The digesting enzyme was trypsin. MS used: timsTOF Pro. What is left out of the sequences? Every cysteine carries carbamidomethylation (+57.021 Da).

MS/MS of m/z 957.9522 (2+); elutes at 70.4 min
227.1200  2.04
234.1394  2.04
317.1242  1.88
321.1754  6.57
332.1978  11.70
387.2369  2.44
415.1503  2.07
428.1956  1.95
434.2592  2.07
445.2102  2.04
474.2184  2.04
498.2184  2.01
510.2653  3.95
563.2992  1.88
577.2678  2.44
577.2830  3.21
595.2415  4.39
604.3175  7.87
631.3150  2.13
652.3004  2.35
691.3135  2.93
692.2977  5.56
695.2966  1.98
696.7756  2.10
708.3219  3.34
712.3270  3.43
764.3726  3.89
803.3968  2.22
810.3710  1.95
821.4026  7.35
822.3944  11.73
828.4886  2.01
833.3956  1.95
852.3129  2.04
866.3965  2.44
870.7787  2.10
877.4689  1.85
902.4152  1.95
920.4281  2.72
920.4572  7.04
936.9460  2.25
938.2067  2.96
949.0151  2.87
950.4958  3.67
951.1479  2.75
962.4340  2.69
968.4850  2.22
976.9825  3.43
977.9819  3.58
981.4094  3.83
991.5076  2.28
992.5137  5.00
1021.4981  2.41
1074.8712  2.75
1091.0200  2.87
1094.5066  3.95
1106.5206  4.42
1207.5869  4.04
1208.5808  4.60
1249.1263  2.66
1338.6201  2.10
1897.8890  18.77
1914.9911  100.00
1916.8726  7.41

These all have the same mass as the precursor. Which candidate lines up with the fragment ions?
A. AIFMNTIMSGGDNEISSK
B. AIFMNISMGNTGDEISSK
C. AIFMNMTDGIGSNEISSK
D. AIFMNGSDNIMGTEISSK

AIFMNMTDGIGSNEISSK (C).

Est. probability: 99%
Peak annotations: 321.1754 (y3), 434.2592 (y4), 563.2992 (y5), 764.3726 (y7), 821.4026 (y8), 991.5076 (y10), 1106.5206 (y11), 1207.5869 (y12), 1338.6201 (y13), 332.1978 (b3), 577.2830 (b5), 708.3219 (b6), 981.4094 (b9), 1094.5066 (b10), 803.3968 (y8-H2O), 1208.5808 (y12 iso1)